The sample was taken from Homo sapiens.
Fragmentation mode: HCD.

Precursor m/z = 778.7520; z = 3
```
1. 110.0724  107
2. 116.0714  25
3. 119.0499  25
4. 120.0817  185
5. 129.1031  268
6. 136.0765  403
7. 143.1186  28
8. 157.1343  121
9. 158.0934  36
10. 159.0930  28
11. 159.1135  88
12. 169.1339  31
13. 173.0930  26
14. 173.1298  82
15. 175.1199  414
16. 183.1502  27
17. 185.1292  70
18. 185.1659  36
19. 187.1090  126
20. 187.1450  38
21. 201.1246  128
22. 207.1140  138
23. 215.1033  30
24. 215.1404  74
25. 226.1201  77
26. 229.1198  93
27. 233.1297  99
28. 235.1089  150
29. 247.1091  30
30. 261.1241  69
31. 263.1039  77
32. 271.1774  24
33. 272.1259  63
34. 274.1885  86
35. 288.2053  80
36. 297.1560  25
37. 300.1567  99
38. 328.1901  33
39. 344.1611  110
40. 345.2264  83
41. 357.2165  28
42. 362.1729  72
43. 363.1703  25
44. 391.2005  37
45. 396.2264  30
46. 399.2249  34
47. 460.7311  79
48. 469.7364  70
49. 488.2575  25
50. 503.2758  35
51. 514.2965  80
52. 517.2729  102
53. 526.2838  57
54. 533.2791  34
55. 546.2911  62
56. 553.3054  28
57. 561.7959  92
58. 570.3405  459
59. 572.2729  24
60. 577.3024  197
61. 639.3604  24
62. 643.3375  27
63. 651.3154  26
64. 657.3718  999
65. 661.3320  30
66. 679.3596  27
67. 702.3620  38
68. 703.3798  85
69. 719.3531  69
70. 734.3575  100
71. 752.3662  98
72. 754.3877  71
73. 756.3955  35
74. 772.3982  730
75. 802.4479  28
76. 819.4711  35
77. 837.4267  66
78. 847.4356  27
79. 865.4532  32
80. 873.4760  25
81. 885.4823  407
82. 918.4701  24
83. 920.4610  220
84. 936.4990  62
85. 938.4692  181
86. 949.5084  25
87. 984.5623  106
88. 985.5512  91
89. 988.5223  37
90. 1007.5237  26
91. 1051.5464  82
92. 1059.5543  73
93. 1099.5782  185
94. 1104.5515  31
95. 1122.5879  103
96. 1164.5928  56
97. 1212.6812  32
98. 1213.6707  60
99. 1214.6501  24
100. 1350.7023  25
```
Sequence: SVKFDPYTLAIDVLDSPQAVR (near certain, 99%)
Modifications: none; Elemental formula: C106H168N26O33; Monoisotopic mass: 2333.2267 Da; Bonds covered: 15 of 20; Protein match: Tyrosine 3-monooxygenase (TH, P07101); Location: 487-507; Organism: Homo sapiens; Observed mass: 2333.234 Da
Identified fragments:
- 120.0817: imm F
- 136.0765: imm Y
- 157.1343: int(LA-CO)
- 158.0934: y1-NH3
- 159.1135: a2
- 175.1199: y1
- 185.1292: int(LA)
- 187.1090: b2
- 187.1450: int(TL-CO)
- 201.1246: int(ID-CO)
- 215.1033: int(DV)
- 215.1404: int(TL)
- 226.1201: int(PQ)
- 229.1198: int(ID)
- 233.1297: int(PY-CO)
- 235.1089: int(FD-CO)
- 261.1241: int(PY)
- 263.1039: int(FD)
- 274.1885: y2
- 297.1560: int(PQA)
- 300.1567: int(AID)
- 328.1901: int(IDV)
- 344.1611: int(PYT-H2O)
- 345.2264: y3
- 362.1729: int(PYT)
- 391.2005: int(KFD)
- 396.2264: int(PQAV)
- 399.2249: int(AIDV)
- 460.7311: b8-H2O 2+
- 469.7364: b8 2+
- 517.2729: b9-H2O 2+
- 526.2838: b9 2+
- 553.3054: y5-NH3
- 561.7959: b10 2+
- 570.3405: y5
- 577.3024: b5
- 639.3604: y6-H2O
- 657.3718: y6
- 754.3877: y7-H2O
- 772.3982: y7
- 837.4267: b7
- 885.4823: y8
- 920.4610: b8-H2O
- 938.4692: b8
- 984.5623: y9
- 1051.5464: b9
- 1099.5782: y10
- 1122.5879: b10
- 1350.7023: b12